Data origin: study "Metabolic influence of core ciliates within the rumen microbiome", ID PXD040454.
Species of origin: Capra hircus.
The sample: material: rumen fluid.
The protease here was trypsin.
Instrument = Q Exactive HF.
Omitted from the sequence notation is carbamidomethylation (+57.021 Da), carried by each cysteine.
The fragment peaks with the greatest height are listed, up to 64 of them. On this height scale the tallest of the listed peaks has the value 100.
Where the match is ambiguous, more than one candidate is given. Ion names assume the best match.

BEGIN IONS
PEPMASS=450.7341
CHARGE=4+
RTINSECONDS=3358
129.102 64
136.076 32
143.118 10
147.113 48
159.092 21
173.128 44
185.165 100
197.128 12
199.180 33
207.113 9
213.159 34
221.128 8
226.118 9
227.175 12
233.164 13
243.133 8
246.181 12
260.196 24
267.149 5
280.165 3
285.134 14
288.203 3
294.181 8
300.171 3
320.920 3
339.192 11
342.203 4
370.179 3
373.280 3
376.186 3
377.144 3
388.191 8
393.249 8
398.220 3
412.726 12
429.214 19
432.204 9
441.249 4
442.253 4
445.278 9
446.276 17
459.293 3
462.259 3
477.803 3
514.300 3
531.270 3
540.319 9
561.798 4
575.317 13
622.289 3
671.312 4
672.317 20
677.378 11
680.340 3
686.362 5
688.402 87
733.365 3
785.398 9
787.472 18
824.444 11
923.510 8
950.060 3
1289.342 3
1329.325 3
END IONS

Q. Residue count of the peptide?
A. 15 amino acid residues.

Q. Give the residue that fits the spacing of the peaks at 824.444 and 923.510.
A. A difference of 99.066 is observed; it matches valine (V), residue mass 99.068.

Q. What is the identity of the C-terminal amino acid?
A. Lysine (K)

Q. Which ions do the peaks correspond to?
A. 147.113 [y1 +K]; 246.181 [y2 +V]; 393.249 [y3 +F]; 197.128 [y3++]; 540.319 [y4 +F]; 677.378 [y5 +H]; 339.192 [y5++]; 824.444 [y6 +F]; 412.726 [y6++]; 923.510 [y7 +V]; 462.259 [y7++]; 377.144 [b3 +FND]; 129.102 [y1-H2O]; 622.289 [b11-NH3++]

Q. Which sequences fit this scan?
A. FNDKGDSLVFHFFVK [secure]

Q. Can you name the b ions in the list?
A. b3.